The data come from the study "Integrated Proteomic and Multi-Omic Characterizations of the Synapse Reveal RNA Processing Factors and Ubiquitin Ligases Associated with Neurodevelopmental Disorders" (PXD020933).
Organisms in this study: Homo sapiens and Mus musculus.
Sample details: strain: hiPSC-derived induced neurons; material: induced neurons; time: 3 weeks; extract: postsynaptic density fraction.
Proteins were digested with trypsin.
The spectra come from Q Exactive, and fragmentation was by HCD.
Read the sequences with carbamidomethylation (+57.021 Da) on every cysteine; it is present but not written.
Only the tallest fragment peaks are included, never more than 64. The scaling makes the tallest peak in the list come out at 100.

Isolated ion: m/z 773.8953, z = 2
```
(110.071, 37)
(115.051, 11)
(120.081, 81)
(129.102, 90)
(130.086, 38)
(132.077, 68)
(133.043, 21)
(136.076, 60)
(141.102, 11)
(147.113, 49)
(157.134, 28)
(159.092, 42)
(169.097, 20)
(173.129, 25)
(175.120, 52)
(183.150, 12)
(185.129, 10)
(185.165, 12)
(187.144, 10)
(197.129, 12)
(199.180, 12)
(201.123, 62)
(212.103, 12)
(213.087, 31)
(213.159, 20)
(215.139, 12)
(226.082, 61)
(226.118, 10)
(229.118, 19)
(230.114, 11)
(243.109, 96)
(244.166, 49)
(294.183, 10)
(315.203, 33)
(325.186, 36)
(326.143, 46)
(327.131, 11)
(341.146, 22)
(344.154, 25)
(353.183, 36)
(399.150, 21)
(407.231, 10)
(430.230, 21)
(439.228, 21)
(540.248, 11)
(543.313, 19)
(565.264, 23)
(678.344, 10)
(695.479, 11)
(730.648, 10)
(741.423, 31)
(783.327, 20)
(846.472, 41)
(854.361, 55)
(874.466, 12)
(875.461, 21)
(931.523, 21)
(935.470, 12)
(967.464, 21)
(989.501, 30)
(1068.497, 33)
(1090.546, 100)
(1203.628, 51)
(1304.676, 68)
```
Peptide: NQTLTDW(diox)LLDAPK 90%
Elemental formula: C68H107N17O24
Theoretical neutral mass: 1545.7675 Da
Precursor error: +5.5 ppm
Explained intensity: 43%
Cleavages seen: 10 of 12
Neutral mass: 1545.776 Da
Annotated peaks: 1090.55: y9, 243.11: b2, 129.10: y1-18, 1304.68: y11, 226.08: b2-17, 1203.63: y10, 244.17: y2, 147.11: y1, 326.14: b3-18, 159.09: W immonium, 130.09: y1-17, 315.20: y3, 989.50: y8, 344.15: b3, 430.23: y4, 439.23: b4-18, 543.31: y5, 874.47: y7, 327.13: b3-17